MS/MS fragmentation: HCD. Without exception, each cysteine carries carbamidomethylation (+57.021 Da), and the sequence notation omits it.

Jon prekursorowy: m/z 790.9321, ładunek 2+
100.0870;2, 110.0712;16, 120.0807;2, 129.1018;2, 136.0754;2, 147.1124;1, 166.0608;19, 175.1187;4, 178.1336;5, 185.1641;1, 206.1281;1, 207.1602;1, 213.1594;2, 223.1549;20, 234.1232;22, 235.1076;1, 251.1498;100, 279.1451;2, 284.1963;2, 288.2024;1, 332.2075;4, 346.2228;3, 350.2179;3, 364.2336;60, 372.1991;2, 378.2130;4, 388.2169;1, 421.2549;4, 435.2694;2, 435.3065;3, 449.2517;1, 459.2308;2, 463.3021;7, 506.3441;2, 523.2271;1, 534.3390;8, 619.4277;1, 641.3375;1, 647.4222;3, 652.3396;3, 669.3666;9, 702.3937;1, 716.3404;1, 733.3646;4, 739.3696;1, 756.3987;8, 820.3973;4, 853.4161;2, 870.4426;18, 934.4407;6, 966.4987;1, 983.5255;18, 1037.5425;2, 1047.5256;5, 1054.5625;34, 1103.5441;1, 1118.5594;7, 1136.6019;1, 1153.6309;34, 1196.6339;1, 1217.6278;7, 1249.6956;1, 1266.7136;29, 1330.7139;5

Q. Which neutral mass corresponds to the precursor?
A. The value is 1579.850 Da, the product of (m/z − 1.00728) and 2.

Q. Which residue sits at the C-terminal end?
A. Arginine [R].

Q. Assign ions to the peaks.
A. imm H = 110.0712, y1 = 175.1187, int(LV-CO) = 185.1641, int(LV) = 213.1594, a2 = 223.1549, b2 = 251.1498, int(LVA) = 284.1963, b3-H2O = 346.2228, int(HLV) = 350.2179, b3 = 364.2336, y4-CH4SO = 372.1991, int(HLVA) = 421.2549, a4 = 435.3065, y5-CH4SO = 459.2308, b4 = 463.3021, a5 = 506.3441, y5 = 523.2271, b5 = 534.3390, a6 = 619.4277, b6 = 647.4222, y7-CH4SO = 669.3666, y7-NH3 = 716.3404, y7 = 733.3646, y8-CH4SO = 756.3987, y8 = 820.3973, y9-CH4SO = 870.4426, y9 = 934.4407, y10-CH4SO = 983.5255, y10 = 1047.5256, y11-CH4SO = 1054.5625, y11 = 1118.5594, y12-CH4SO = 1153.6309, y12 = 1217.6278, y13-CH4SO = 1266.7136, y13 = 1330.7139

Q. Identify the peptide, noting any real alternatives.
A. LHLVALNSPLSGGM[+15.9949]R (prob. 0.99)

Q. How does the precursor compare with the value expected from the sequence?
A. m/z calculated: 790.9325. Resulting error: -0.5 ppm.

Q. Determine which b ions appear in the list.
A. b2, b3, b4, b5 and b6.